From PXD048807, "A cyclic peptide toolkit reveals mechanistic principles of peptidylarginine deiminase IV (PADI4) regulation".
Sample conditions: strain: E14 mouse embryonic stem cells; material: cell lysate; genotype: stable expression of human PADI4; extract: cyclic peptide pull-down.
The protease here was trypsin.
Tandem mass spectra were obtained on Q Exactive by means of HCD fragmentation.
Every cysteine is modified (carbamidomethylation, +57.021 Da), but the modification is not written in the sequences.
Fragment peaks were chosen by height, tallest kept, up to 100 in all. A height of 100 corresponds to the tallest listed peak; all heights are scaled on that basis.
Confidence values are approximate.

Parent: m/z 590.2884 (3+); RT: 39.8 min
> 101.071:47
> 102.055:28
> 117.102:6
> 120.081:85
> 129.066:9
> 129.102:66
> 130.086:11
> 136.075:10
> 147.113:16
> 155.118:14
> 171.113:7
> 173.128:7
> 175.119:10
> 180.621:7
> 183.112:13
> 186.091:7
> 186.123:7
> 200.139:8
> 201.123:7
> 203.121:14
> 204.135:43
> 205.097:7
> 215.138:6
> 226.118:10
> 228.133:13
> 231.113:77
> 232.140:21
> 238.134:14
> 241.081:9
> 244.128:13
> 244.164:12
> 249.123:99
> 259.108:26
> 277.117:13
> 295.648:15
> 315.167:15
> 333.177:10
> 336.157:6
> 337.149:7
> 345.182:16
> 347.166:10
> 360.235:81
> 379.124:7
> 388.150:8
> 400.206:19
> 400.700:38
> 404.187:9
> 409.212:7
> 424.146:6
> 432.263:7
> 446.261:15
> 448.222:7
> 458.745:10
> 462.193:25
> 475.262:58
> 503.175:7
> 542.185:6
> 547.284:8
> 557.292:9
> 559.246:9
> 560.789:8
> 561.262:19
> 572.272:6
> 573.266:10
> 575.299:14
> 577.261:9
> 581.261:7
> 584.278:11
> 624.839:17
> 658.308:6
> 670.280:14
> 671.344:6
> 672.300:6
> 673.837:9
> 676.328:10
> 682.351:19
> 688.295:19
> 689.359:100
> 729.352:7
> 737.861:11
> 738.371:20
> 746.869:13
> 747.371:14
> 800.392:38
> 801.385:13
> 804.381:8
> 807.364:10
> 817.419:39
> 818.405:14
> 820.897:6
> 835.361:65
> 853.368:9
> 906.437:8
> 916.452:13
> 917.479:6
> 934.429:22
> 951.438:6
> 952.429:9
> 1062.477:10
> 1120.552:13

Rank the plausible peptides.
EFEDKGFVQVDDGRK (0.99)

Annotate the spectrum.
101.071 (immonium Q), 102.055 (a1), 120.081 (immonium F), 129.102 (y1-H2O), 130.086 (y1-NH3), 147.113 (y1), 180.621 (y3^2), 186.123 (internal KG), 200.139 (internal VQ-CO), 205.097 (internal GF), 228.133 (internal VQ), 238.134 (y4^2), 244.128 (internal DK), 249.123 (a2), 259.108 (b2-H2O), 277.117 (b2), 295.648 (y5^2), 345.182 (y6^2), 360.235 (y3), 388.150 (b3-H2O), 400.206 (y7-H2O^2), 400.700 (y7-NH3^2), 409.212 (y7^2), 432.263 (internal KGFV), 448.222 (internal DKGF), 458.745 (y8^2), 475.262 (y4), 503.175 (b4-H2O), 560.789 (y10^2), 572.272 (y5-H2O), 573.266 (y5-NH3), 584.278 (parent-H2O^3), 624.839 (y11^2), 671.344 (y6-H2O), 673.837 (y12-NH3^2), 682.351 (y12^2), 688.295 (b6-H2O), 689.359 (y6), 737.861 (y13-H2O^2), 746.869 (y13^2), 747.371 (y13^2 M+1), 800.392 (y7-NH3), 817.419 (y7), 835.361 (b7-H2O), 853.368 (b7), 934.429 (b8-H2O), 952.429 (b8), 1062.477 (b9-H2O)

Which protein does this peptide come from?
Arginine--tRNA ligase, cytoplasmic (Rars1, Q9D0I9), residues 348 to 362.

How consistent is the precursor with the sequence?
The calculated m/z comes out at 590.2882, for an error of +0.3 ppm.